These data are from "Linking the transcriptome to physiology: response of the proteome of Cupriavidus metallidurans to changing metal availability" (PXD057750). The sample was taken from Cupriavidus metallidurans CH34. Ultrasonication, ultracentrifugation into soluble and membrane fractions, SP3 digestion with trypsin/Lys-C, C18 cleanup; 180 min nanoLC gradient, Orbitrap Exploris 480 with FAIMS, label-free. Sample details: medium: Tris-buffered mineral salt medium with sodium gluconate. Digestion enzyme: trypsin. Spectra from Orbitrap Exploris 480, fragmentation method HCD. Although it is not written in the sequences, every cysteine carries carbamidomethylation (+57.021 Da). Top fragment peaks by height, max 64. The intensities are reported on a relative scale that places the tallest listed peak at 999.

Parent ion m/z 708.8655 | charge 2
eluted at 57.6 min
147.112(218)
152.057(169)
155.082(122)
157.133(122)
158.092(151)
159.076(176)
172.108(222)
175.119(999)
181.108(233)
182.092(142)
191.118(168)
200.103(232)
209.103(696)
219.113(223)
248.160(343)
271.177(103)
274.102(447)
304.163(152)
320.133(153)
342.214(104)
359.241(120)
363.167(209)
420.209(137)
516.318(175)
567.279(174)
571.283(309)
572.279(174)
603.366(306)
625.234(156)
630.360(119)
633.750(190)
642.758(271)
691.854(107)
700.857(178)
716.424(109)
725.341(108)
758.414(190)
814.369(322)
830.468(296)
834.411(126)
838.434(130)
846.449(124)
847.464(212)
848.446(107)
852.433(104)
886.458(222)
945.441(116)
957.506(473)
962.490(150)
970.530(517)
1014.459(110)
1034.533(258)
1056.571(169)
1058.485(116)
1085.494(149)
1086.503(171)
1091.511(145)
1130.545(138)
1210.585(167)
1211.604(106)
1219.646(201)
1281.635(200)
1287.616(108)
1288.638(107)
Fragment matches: y1-NH3 158.092 | y1 175.119 | y2-NH3 271.177 | y3-NH3 342.214 | y3 359.241 | b5 571.283 | y5 603.366 | b7 814.369 | y7 846.449 | b9 1058.485
Putative peptide: IGREDQDLMALR, 90%
PTMs: none; Chemical formula: C58H101N19O20S; Error: -1.9 ppm; Matched intensity: 20%; Bonds covered: 4 of 11; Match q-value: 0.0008; From protein: Beta-ketoadipyl-CoA thiolase (Rmet_3669, Q1LH35); Position in protein: 176-187; Observed mass: 1415.716 Da